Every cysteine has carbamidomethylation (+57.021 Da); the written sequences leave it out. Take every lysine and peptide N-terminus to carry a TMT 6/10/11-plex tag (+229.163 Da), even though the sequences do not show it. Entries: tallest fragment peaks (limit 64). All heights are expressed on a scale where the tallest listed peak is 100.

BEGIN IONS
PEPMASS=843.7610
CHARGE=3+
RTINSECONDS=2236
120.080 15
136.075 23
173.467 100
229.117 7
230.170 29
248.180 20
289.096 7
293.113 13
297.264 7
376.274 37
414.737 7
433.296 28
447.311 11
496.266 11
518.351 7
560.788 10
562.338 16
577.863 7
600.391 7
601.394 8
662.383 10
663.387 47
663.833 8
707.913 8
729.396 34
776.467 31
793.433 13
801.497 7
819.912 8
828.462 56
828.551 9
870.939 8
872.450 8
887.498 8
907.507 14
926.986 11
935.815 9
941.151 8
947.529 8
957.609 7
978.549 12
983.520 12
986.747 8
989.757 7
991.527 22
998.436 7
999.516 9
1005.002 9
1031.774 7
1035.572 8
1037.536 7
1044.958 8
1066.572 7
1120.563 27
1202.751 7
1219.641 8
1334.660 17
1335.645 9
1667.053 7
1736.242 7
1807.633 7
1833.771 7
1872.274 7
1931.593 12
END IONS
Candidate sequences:
1. EVDGVVYEVDCQMITEGK	high
PTMs: only the fixed ones
Chemical formula: C103[13C]8H179N23[15N]2O37S2
Precursor mass error: +2.7 ppm
Matched intensity: 46%
Backbone bonds with an ion: 13 of 17
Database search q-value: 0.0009
Protein match: Translationally-controlled tumor protein homolog (CTHT_0070020, G0SHH3)
Location: 22-39
Precursor neutral mass: 2528.261 Da
Peak annotations: b6+ at 828.462, y4+ at 663.387, y1+ at 376.274, b5+ at 729.396, y5+ at 776.467, tag ion at 230.170, y2+ at 433.296, b8+ at 1120.563, Imm-Y at 136.075, b7+ at 991.527, b10+ at 1334.660, y3+ at 562.338, y6+ at 907.507, internal YE at 293.113, b9+ at 1219.641, y7+ at 1035.572, internal EV at 229.117, internal CQ at 289.096

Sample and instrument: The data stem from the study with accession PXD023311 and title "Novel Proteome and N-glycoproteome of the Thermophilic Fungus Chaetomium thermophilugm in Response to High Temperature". Species sampled: Thermochaetoides thermophila. Recorded for this sample: strain: CGMCC 3.17990; material: mycelium; medium: CCM medium; time: 3 days growth; temperature: 30, 50 and 55 °C mixed in one TMT set; fraction: 6. Protease: trypsin. Run on Q Exactive Plus, fragmented with HCD.